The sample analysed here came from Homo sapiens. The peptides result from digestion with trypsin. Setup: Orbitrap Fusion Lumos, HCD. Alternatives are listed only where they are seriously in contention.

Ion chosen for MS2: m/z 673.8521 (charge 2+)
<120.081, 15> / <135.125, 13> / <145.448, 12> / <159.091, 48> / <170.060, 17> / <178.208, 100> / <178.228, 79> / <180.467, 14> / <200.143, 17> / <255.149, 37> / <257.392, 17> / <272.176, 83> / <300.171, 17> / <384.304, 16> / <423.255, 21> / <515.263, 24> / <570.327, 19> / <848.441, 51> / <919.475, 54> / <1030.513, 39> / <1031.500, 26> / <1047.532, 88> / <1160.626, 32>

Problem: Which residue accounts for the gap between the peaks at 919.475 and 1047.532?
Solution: Here the gap is 128.057, a match for glutamine (Q) with its residue mass of 128.059.

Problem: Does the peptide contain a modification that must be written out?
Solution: No, nothing to report.

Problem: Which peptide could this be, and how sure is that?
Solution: WLQAMFFYLK
Match probability: 99%

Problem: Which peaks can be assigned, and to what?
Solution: 1047.53 = y8, 272.18 = a2, 919.48 = y7, 848.44 = y6, 159.09 = Imm-W, 1030.51 = y8-NH3, 1160.63 = y9, 423.26 = y3, 570.33 = y4, 300.17 = b2, 120.08 = Imm-F

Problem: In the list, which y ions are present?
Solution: y3, y4, y6, y7, y8 and y9.

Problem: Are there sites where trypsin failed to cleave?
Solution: No missed cleavages.

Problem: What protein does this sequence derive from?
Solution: Glycogen debranching enzyme (AGL, P35573), residues 987 to 996.

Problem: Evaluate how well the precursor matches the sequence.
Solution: Theoretical m/z 673.8519; mass error +0.3 ppm.